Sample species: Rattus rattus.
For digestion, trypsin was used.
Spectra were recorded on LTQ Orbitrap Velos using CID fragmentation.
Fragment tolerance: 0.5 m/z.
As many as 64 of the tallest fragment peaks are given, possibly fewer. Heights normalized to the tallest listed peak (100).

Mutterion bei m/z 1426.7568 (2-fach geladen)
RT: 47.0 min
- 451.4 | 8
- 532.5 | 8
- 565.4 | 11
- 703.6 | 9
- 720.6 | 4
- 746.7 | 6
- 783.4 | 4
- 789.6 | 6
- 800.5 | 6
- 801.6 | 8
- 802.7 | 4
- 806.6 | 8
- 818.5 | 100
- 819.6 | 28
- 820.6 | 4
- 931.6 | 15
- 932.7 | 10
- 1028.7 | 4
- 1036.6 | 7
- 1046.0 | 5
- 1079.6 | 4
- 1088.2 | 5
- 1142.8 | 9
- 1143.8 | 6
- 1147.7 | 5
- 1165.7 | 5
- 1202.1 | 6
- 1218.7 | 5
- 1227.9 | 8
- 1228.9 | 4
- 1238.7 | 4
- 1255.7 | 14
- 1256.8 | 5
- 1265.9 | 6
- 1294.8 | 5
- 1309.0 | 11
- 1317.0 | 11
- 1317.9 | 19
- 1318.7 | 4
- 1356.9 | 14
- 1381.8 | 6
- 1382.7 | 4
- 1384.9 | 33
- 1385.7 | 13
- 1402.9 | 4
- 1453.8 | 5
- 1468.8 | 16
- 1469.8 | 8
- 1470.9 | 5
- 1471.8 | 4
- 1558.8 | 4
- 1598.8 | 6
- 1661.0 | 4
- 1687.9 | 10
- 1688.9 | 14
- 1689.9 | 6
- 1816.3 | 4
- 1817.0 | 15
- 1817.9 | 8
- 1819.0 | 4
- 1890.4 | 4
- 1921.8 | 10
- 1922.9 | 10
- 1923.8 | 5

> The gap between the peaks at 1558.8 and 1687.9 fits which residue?
A difference of 129.1 is observed; it matches glutamate (E), residue mass 129.0.

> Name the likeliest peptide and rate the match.
  [+304.2054]-IREDLPNLESSEETEQINK[+304.2054] [99%]

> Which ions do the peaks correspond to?
451.4	y1
565.4	y2
703.6	b3
789.6	y4-NH3
800.5	b4-H2O
801.6	b4-NH3
802.7	b4-NH3 M+1
806.6	y4
818.5	b4
819.6	b4 M+1
931.6	b5
932.7	b5 M+1
1028.7	b6
1036.6	y6
1142.8	b7
1143.8	b7 M+1
1147.7	y7-H2O
1165.7	y7
1227.9	a8
1238.7	b8-NH3
1255.7	b8
1256.8	b8 M+1
1294.8	y8
1356.9	a9
1381.8	y9
1382.7	y9 M+1
1384.9	b9
1385.7	b9 M+1
1453.8	b10-H2O
1468.8	y10
1469.8	y10 M+1
1558.8	b11
1687.9	b12
1817.0	b13
1817.9	b13 M+1
1921.8	y14
1922.9	y14 M+1

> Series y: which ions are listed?
y1, y2, y4, y6, y7, y8, y9, y10 and y14.

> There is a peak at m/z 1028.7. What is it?
m/z 1028.7 is due to b6, that is, the first 6 residues (IREDLP), charge 1+.

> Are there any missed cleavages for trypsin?
1, namely after R2.

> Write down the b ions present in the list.
b3, b4, b5, b6, b7, b8, b9, b11, b12 and b13.